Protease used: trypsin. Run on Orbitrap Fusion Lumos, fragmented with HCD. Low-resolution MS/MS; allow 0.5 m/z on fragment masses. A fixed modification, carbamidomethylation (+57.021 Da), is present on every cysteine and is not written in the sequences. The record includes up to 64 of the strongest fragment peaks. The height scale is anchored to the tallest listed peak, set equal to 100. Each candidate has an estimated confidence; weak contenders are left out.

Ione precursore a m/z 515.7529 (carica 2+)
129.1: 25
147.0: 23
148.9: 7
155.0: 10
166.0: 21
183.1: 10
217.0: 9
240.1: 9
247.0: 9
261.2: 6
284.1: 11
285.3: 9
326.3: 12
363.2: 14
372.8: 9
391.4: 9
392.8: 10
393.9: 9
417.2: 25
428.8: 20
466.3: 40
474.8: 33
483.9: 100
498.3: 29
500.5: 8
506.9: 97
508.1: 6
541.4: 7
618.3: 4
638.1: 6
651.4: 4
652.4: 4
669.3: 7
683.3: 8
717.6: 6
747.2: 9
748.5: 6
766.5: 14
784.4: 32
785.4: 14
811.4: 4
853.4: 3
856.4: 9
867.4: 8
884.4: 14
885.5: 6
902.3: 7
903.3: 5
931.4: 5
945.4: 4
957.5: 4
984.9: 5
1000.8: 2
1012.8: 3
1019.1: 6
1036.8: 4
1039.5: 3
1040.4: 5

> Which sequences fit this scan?
VM(ox)DQKEHK
Reliability: near certain, 99%
Other candidates: none close

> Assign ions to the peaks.
129.1 → y1-H2O
147.0 → y1
247.0 → b2
284.1 → y2
326.3 → y5-H2O^2
392.8 → y6^2
466.3 → y7^2
506.9 → p-H2O^2
541.4 → y4
618.3 → b5
651.4 → y5-H2O
652.4 → y5-NH3
669.3 → y5
747.2 → b6
784.4 → y6
785.4 → y6 isotope
856.4 → a7
867.4 → b7-NH3
884.4 → b7
885.5 → b7 isotope
931.4 → y7

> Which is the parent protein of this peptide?
Heterogeneous nuclear ribonucleoprotein D0 (Hnrnpd, Q60668), residues 154 to 161.

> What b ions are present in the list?
b2, b5, b6 and b7.

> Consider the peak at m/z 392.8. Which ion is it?
m/z 392.8 represents y6^2, namely the last 6 residues (DQKEHK), charge 2+.

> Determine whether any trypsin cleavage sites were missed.
The chain stayed uncut after K5, which makes 1.